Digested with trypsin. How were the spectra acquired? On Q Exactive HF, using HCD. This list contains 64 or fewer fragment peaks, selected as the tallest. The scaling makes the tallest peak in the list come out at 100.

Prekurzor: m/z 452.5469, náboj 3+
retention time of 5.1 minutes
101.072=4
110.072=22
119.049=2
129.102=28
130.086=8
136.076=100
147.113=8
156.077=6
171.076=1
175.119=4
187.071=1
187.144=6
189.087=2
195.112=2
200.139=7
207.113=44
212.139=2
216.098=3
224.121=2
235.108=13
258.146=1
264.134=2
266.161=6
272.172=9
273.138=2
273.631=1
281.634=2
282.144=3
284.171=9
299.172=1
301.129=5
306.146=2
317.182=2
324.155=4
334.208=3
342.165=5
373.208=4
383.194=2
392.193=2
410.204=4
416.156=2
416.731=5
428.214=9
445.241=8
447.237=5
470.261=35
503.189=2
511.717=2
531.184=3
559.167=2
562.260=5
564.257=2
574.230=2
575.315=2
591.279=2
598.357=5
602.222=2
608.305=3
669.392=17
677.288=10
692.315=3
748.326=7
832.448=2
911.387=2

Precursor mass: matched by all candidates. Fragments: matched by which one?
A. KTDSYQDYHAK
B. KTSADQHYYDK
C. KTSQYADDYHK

C = KTSQYADDYHK.

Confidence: 99%
Annotation: 101.072: imm. Q; 110.072: imm. H; 129.102: y(1)-H2O+; 130.086: y(1)-NH3+; 136.076: imm. Y; 147.113: y(1)+; 171.076: int. TS-H2O; 187.071: int. AD; 189.087: int. TS; 207.113: int. YA-CO; 212.139: b(2)-H2O+; 216.098: int. SQ; 224.121: y(3)++; 235.108: int. YA; 266.161: y(2)-H2O+; 281.634: y(4)++; 284.171: y(2)+; 299.172: b(3)-H2O+; 301.129: int. YH; 317.182: b(3)+; 416.156: int. DYH; 428.214: b(4)-NH3+; 445.241: b(4)+; 447.237: y(3)+; 511.717: y(8)-NH3++; 531.184: int. DDYH; 562.260: y(4)+; 591.279: b(5)-NH3+; 608.305: b(5)+; 677.288: y(5)+; 748.326: y(6)+; 911.387: y(7)+